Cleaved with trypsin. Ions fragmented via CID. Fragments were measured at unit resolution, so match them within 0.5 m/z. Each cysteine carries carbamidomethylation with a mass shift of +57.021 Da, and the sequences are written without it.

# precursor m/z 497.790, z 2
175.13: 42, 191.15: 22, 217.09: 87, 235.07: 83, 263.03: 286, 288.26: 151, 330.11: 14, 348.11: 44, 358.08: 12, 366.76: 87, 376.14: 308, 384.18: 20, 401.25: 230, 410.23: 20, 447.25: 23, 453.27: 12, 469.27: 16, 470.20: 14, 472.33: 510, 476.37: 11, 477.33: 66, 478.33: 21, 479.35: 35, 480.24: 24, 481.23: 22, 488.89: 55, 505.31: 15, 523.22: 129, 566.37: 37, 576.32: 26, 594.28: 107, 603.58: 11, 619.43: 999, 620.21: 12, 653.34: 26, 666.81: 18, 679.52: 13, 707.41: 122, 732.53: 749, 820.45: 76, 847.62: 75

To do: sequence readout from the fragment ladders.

The precursor has m/z 497.790 and charge 2+, which gives a neutral mass of 993.565 Da.

We read the y series from the C-terminus, starting from water plus a proton (19.018):
y1 175.13: +156.11 = R
y2 288.26: +113.13 = L/I
y3 401.25: +112.99 = L/I
y4 472.33: +71.08 = A
y5 619.43: +147.10 = F
y6 732.53: +113.10 = L/I
y7 847.62: +115.09 = D
Last y -> MH+ (whole peptide): 146.95 = F

Take a proton (1.007) as the start and read the b series from the N-terminus:
b2 263.03: +262.02 = a gap (could be D + F, or D + M(+15.99), or M + M, or V + Y, in either order)
b3 376.14: +113.11 = L/I
b4 523.22: +147.08 = F
b5 594.28: +71.06 = A
b6 707.41: +113.13 = L/I
b7 820.45: +113.04 = L/I
From the end of the b ladder to the whole peptide (MH+, less water): 156.11 = R

Peptide: FDIFALIR | calculated mass: 993.565 Da. These steps cannot tell L from I.

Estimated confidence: 99%
Identified fragments: y_5 at 619.43, y_6 at 732.53, y_4 at 472.33, b_3 at 376.14, b_2 at 263.03, y_3 at 401.25, y_2 at 288.26, b_4 at 523.22, b_6 at 707.41, b_5 at 594.28, y_6 2+ at 366.76, a_2 at 235.07, b_7 at 820.45, y_7 at 847.62, p-H2O 2+ at 488.89, a_3 at 348.11, y_1 at 175.13, a_5 at 566.37, b_5-H2O at 576.32